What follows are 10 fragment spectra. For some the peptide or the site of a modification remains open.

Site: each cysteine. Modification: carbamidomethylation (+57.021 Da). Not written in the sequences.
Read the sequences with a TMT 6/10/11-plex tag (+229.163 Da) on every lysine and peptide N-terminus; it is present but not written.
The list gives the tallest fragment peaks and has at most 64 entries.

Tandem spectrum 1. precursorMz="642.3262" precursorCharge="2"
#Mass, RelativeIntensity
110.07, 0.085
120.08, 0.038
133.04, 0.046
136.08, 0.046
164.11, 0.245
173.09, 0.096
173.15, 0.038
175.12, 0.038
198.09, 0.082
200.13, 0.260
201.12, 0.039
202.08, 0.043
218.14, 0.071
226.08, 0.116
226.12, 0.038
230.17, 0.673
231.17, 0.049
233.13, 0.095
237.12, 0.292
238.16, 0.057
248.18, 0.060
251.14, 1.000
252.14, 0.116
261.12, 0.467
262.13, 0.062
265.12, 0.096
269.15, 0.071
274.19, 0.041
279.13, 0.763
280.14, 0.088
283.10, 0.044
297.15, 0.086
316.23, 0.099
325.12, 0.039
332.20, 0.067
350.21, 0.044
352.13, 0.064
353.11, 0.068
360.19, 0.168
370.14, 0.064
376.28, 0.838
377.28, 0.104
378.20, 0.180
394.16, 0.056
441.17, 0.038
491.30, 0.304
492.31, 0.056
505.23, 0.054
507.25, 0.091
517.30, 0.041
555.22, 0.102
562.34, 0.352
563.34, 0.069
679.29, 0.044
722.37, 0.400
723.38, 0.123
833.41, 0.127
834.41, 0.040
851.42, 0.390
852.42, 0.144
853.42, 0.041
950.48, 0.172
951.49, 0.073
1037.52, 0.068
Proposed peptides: {"TCACQ(deam)GK": "85%"}
Precursor error: -2.9 ppm | Cleavages seen: 4 of 6 | Species: Mus musculus
Fragment matches: y1+ 376.28, y1+ 13C 377.28, b2+ 491.30, b2+ 13C 492.31, y3+ or b3+ 562.34, y4+ 722.37, y4+ 13C 723.38, b5-H2O+ 833.41, b5+ 851.42, b5+ 13C 852.42

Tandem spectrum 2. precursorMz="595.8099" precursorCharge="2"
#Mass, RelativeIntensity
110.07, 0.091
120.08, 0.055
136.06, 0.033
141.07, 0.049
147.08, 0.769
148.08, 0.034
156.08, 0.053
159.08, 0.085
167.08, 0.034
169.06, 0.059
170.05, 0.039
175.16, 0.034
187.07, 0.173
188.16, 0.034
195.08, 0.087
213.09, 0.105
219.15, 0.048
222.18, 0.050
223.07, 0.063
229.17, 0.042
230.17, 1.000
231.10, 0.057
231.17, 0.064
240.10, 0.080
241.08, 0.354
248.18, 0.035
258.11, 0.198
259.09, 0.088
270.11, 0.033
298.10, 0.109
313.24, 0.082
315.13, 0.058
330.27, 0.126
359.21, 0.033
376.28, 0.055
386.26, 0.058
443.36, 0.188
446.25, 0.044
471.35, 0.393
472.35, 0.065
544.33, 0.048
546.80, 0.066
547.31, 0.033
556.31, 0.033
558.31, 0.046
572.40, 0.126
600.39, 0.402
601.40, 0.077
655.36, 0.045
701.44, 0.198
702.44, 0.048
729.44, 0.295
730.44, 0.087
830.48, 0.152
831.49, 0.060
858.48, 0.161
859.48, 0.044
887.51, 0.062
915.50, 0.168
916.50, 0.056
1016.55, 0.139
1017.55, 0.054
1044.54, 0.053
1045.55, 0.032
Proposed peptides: {"QLEEESAR": "60%"}
Fragment matches: y1+ 175.16, y2-NH3+ 229.17, y3-H2O+ 315.13, a1+ 330.27, a2+ 443.36, b2+ 471.35, b2+ 13C 472.35, a3+ 572.40, b3+ 600.39, b3+ 13C 601.40, a4+ 701.44, b4+ 729.44, b4+ 13C 730.44, a5+ 830.48, b5+ 858.48, b5+ 13C 859.48, b7+ 1016.55, b7+ 13C 1017.55

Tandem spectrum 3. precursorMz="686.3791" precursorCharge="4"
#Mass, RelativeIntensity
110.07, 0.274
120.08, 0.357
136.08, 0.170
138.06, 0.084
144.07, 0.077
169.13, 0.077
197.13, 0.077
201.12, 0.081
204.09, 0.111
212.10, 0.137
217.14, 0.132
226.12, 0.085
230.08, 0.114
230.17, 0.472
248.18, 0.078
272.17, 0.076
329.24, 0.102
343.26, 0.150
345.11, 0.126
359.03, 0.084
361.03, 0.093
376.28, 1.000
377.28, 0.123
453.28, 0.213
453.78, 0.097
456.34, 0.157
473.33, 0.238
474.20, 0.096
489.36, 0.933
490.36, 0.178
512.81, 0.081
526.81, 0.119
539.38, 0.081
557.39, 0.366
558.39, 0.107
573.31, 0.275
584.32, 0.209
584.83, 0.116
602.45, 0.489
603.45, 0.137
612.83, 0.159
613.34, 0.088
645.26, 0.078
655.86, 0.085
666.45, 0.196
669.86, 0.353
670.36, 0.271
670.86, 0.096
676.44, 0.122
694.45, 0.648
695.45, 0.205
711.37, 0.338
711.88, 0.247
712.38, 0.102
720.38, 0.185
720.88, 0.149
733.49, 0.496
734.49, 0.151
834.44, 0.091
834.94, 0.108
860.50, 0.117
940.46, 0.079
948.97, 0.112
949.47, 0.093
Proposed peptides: {"LDVHKN(deam)TGNFFMEFQVK": "60%", "LDVHKNTGN(deam)FFMEFQVK": "40%"}
These differ only in where the modification sits.
Species: Mus musculus
Fragment matches (first sequence): imm H 110.07, imm F 120.08, b1+ 343.26, y1+ 376.28, y1+ 13C 377.28, b3-H2O+ 539.38, b3+ 557.39, b3+ 13C 558.39, b4-H2O+ 676.44, b4+ 694.45, b4+ 13C 695.45, y4-NH3+ 733.49, y4-NH3+ 13C 734.49

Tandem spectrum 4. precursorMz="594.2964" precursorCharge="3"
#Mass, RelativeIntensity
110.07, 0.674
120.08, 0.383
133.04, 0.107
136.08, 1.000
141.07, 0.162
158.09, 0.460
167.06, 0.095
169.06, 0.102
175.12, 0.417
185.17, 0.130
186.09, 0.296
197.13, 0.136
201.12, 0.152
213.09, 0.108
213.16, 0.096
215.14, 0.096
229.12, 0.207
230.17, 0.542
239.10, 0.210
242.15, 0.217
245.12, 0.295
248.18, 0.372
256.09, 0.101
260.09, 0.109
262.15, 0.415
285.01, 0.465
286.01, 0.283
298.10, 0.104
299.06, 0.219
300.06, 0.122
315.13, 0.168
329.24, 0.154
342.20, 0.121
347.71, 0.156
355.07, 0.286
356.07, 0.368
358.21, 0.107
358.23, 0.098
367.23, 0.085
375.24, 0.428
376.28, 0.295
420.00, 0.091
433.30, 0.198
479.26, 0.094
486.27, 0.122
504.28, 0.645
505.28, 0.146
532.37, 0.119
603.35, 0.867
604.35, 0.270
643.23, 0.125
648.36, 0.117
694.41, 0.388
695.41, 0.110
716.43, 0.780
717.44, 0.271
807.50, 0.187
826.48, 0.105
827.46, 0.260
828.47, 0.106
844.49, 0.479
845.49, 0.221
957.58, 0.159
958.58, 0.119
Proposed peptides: {"EKQY(ph)TSQ(deam)TTR": "20%", "EKQYTS(ph)Q(deam)TTR": "20%", "EKQYTSQ(deam)TT(ph)R": "15%", "EKQYTSQ(deam)T(ph)TR": "15%"}
These differ only in where the modification sits.
Fragment matches (first sequence): y1+ 175.12, y6++ 347.71, y6+ 694.41, y6+ 13C 695.41, b2+ 716.43, b2+ 13C 717.44, b3-H2O+ 826.48, b3-NH3+ 827.46, b3-NH3+ 13C 828.47, b3+ 844.49, b3+ 13C 845.49

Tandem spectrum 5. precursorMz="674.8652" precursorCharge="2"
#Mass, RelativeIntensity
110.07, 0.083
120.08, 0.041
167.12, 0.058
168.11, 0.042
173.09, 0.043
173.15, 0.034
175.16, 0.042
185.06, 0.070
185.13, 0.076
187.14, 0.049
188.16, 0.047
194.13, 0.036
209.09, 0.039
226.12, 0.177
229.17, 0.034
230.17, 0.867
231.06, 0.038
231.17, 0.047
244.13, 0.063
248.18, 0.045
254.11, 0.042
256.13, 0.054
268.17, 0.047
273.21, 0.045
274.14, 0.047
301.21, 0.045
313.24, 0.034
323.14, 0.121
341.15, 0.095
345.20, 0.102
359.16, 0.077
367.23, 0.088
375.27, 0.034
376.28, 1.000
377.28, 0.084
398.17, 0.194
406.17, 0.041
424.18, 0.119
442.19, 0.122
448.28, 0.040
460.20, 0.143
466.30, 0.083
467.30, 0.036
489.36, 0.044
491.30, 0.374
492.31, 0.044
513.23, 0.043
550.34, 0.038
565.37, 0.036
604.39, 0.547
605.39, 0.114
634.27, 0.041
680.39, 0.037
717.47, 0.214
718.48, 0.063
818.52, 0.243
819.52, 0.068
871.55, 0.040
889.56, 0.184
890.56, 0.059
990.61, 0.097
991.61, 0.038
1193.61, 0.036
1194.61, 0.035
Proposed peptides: {"DCVLTAQ(deam)RR": "95%"}
Precursor error: +2.0 ppm | Cleavages seen: 6 of 8
Fragment matches: y1+ 175.16, y2-H2O+ 313.24, b1+ 345.20, y3+ 460.20, b3+ 604.39, b3+ 13C 605.39, b4+ 717.47, b4+ 13C 718.48, b5+ 818.52, b5+ 13C 819.52, b6-H2O+ 871.55, b6+ 889.56, b6+ 13C 890.56, a7+ 990.61

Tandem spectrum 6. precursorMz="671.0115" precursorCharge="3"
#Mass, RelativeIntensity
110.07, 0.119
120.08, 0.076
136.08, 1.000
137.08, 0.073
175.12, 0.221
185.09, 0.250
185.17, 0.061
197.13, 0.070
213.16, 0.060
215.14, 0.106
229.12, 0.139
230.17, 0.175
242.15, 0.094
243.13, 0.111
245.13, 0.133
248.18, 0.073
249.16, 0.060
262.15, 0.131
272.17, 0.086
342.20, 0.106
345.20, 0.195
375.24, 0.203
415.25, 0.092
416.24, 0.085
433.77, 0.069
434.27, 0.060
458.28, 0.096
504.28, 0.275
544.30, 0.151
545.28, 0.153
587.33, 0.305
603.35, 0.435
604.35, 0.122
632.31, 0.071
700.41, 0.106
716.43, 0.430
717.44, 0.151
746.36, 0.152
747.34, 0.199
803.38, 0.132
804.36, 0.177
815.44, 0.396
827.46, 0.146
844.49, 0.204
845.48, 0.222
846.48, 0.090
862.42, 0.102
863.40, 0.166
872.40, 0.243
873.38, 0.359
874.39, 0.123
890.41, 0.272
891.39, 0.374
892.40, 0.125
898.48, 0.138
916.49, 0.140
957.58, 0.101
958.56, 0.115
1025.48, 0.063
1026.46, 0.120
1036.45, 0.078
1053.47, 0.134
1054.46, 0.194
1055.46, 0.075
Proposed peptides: {"LDEESHINRHNNFR with an M+1 precursor": "90%"}
Cleavages seen: 6 of 13 | Species: Mus musculus
Fragment matches: imm H 110.07, imm F 120.08, y1+ 175.12, b2+ 458.28, b3+ 587.33, b4+ 716.43, b4+ 13C 717.44, b5+ 803.38, y7+ 957.58, b7+ 1053.47

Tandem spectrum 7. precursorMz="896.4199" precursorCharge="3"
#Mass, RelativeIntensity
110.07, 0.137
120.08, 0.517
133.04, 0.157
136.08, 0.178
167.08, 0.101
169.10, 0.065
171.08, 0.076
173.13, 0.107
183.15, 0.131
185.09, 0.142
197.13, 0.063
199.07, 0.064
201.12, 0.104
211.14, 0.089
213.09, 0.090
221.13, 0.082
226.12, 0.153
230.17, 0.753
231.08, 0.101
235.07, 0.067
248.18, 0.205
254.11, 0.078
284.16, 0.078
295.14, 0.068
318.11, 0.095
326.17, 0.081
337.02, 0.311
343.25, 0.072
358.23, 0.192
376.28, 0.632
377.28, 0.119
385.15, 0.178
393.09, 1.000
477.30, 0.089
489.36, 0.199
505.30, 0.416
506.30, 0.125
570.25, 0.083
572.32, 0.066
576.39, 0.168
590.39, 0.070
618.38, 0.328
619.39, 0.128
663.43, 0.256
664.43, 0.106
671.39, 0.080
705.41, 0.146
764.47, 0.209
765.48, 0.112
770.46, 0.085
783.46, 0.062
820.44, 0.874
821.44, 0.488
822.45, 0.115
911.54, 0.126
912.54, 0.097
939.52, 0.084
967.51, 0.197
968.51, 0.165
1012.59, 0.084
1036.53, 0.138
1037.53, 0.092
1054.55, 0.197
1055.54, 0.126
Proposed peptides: {"FQAEN(deam)HTFDEYT(ph)EFIEK": "95%"}
Precursor error: +4.9 ppm | Cleavages seen: 6 of 16 | Species: Mus musculus
Fragment matches: imm H 110.07, imm F 120.08, imm Y 136.08, y1-H2O+ 358.23, y1+ 376.28, a2+ 477.30, y6-H3PO4++ 489.36, y2+ or b2+ 505.30, b3+ 576.39, y3+ 618.38, y3+ 13C 619.39, b4+ 705.41, y4+ 765.48, b5+ 820.44, b5+ 13C 821.44, b6-H2O+ 939.52

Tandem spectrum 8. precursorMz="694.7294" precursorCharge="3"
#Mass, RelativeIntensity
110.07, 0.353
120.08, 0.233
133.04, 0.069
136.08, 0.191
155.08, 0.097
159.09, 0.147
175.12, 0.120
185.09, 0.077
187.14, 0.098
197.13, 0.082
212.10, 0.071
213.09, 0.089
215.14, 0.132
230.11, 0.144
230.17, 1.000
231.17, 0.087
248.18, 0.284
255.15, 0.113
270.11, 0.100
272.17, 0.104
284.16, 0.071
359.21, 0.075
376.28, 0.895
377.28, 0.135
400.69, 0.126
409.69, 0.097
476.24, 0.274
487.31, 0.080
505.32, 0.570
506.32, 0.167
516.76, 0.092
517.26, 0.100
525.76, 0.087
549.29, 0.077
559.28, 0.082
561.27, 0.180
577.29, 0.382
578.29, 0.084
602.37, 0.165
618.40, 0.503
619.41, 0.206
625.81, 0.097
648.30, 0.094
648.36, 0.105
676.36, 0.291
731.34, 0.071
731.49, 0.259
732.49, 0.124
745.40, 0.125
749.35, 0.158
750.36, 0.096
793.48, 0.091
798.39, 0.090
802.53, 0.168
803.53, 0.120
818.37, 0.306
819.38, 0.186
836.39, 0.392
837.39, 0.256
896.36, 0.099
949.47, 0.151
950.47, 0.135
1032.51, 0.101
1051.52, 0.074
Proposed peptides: {"EVQYSIWELVQTK with an M+1 precursor": "80%"}
Fragment matches: imm Y 136.08, imm W 159.09, y1+ 376.28, y1+ 13C 377.28, b7-H2O++ 559.28, b4-H2O+ 731.34, b4+ 749.35, b4+ 13C 750.36, b5-H2O+ 818.37, b5+ 836.39, b5+ 13C 837.39, b6+ 949.47

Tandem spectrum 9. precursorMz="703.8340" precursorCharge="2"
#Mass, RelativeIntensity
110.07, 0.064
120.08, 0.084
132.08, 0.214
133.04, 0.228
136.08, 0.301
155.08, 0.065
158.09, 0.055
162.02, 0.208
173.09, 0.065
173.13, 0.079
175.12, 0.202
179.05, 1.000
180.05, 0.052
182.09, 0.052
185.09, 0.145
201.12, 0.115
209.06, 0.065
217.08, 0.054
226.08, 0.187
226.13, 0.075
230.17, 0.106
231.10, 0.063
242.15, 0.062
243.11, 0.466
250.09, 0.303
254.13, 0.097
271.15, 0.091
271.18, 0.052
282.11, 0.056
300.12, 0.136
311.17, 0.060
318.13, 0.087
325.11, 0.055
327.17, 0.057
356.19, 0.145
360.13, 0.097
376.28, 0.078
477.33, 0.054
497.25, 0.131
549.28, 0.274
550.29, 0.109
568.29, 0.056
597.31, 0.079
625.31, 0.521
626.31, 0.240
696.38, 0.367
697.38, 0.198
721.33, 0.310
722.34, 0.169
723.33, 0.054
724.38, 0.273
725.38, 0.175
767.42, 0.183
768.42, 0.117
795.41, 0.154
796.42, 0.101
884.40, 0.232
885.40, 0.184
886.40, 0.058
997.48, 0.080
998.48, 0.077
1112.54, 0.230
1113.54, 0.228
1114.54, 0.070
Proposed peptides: not identified

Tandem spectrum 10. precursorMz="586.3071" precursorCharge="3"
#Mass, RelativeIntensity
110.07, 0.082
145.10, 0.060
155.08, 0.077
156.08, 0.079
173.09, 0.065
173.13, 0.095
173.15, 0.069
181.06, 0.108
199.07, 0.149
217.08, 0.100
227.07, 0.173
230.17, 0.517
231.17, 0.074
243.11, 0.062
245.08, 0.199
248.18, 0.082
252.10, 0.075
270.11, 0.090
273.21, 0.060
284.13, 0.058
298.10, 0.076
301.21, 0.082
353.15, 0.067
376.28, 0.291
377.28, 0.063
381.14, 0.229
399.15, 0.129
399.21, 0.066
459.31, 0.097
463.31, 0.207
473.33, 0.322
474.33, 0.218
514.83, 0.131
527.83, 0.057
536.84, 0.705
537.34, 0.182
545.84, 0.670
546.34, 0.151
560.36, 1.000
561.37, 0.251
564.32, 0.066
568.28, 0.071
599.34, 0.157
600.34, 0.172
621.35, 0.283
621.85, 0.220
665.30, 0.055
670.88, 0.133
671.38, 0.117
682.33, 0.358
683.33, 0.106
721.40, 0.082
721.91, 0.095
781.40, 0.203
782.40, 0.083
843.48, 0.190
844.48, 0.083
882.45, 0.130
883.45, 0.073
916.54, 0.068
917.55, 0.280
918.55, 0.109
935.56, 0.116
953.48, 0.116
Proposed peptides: {"AGN(deam)SQRTEGSYK": "90%"}
Precursor error: -9.2 ppm | Cleavages seen: 3 of 11
Fragment matches: a1+ 273.21, b1+ 301.21, y1+ 376.28, y1+ 13C 377.28, b3+ or b7++ 473.33, b4+ 560.36, b4+ 13C 561.37, y8++ 599.34, y4-H2O+ 665.30, b5-NH3+ 671.38, b11-H2O++ 682.33

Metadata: The specimen is from Mus musculus. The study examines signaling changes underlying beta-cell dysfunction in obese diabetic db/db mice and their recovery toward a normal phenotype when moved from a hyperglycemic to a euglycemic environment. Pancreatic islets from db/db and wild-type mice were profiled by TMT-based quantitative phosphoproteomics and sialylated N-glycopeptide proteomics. Fragment tolerance: 0.5 m/z.